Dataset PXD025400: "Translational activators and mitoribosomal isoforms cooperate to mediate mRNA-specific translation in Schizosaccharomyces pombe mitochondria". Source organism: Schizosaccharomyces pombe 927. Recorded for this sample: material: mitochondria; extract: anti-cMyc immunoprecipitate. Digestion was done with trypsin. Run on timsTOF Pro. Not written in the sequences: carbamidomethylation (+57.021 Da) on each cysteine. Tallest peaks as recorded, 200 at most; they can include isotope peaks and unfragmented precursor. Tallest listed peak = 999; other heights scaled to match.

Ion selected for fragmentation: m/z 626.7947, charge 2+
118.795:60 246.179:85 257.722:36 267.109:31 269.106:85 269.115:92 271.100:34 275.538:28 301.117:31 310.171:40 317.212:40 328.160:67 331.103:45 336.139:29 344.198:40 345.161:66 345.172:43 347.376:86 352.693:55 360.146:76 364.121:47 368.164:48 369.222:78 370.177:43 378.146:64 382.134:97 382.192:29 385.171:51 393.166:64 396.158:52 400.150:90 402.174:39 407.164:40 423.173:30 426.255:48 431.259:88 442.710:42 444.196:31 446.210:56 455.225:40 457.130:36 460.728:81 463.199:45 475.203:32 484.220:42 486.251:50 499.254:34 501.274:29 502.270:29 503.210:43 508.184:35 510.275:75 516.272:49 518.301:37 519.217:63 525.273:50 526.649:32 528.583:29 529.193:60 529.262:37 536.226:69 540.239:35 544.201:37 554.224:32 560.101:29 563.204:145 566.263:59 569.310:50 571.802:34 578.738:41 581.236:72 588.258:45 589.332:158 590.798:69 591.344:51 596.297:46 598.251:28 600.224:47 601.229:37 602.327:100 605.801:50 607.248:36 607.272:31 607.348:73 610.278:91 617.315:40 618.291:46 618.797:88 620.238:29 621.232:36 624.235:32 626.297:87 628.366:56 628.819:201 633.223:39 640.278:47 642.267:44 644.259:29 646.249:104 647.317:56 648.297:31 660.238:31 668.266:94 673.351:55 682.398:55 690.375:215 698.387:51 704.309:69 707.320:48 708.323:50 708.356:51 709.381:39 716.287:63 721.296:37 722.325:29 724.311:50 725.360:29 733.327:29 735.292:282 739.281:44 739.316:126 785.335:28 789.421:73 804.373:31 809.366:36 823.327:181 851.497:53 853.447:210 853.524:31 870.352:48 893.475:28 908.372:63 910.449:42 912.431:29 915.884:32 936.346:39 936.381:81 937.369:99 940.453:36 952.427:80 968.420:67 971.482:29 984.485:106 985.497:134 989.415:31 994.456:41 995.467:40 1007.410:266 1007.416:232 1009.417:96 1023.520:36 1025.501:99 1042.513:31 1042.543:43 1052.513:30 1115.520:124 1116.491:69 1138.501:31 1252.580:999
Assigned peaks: 246.18 (y2); 317.21 (y3); 431.26 (y4); 518.30 (y5); 589.33 (y6); 690.38 (y7); 853.45 (y8); 984.49 (y9); 1115.52 (y10); 269.11 (b2); 400.15 (b3); 563.20 (b4); 735.29 (b6); 936.38 (b8); 1007.41 (b9); 501.27 (y5-NH3); 673.35 (y7-NH3); 382.13 (b3-H2O); 646.25 (b5-H2O); 908.37 (a8); 618.29 (precursor-NH3²⁺); 1252.58 (precursor); 378.15 (internal-MYT-H2O); 396.16 (internal-MYT)
Likeliest peptide: HMMYTASNAVK, probability 0.99
Chemical formula: C53H85N15O16S2
Error: +0.7 ppm
Share of listed intensity explained: 33%
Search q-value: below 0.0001
Protein match: Vacuolar membrane protease (SPCC1919.12c, O94479)
Location: 308-318
Species: Schizosaccharomyces pombe
Observed mass: 1251.575 Da